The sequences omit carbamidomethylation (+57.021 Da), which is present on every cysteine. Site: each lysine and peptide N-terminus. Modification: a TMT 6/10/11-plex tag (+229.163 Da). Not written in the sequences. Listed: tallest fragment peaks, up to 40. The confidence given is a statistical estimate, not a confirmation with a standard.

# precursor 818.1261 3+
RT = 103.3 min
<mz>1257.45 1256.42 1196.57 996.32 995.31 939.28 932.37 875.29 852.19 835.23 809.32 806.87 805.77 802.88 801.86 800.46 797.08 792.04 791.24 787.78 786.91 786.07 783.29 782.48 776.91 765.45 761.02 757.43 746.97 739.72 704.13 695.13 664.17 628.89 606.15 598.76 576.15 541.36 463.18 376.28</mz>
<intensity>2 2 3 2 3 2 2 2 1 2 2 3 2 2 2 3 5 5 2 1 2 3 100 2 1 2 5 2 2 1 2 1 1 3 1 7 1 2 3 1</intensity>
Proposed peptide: SILAMHAQDPQVLDQLSK
Conf.: strong
PTMs: only the fixed ones; Precursor error: +0.1 ppm; Matched intensity: 17%; Bonds covered: 5 of 17; Protein's organism: Mus musculus; Neutral mass: 2451.356 Da
Peak labels:
463.18 y2
541.36 b8^2
598.76 b9^2
628.89 y9^2
761.02 b12^2
786.07 y12^2
995.31 b16^2
1196.57 b9
1256.42 y9

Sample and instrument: Biological source: Mus musculus. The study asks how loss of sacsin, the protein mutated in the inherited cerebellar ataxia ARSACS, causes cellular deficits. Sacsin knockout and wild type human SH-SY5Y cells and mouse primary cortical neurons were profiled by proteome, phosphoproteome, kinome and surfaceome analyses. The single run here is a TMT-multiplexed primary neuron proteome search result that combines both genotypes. Proteins were digested with trypsin. Fragmentation mode: CID. Expect fragment mass errors of up to 0.5 m/z.